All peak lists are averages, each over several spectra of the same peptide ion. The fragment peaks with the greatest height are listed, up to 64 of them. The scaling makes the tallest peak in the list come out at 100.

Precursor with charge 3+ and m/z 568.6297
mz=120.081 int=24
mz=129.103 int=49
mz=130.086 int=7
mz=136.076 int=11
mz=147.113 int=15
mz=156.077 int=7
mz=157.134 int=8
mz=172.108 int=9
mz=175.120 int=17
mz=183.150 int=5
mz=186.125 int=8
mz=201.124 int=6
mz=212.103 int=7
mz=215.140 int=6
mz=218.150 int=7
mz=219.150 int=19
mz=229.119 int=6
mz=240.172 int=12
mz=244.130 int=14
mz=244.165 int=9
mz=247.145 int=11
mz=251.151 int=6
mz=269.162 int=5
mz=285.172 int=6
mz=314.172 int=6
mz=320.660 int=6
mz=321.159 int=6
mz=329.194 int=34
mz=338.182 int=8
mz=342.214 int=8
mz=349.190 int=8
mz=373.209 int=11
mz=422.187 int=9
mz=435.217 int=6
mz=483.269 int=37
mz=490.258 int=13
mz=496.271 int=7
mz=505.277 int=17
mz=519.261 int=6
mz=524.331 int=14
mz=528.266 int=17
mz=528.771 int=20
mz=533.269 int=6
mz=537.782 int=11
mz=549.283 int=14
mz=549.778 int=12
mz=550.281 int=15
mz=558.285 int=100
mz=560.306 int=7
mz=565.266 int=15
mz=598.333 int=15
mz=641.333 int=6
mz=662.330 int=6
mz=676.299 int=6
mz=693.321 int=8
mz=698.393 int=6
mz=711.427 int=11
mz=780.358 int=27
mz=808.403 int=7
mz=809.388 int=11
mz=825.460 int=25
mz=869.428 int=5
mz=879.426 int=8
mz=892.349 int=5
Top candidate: AIREQLNVSQSEMAK
Estimated confidence: almost certain
Molecular formula: C70H122N22O25S
Theoretical neutral mass: 1702.8672 Da
Bonds covered: 8 of 14
Assigned peaks: 129.103 y1-H2O, 130.086 y1-NH3, 147.113 y1, 157.134 a2, 201.124 y2-NH3, 218.150 y2, 349.190 y3, 565.266 y5, 598.333 b5, 676.299 y6-NH3, 693.321 y6, 780.358 y7, 825.460 b7, 879.426 y8

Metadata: Sampled organism(s): Escherichia coli. Fragmentation mode: HCD.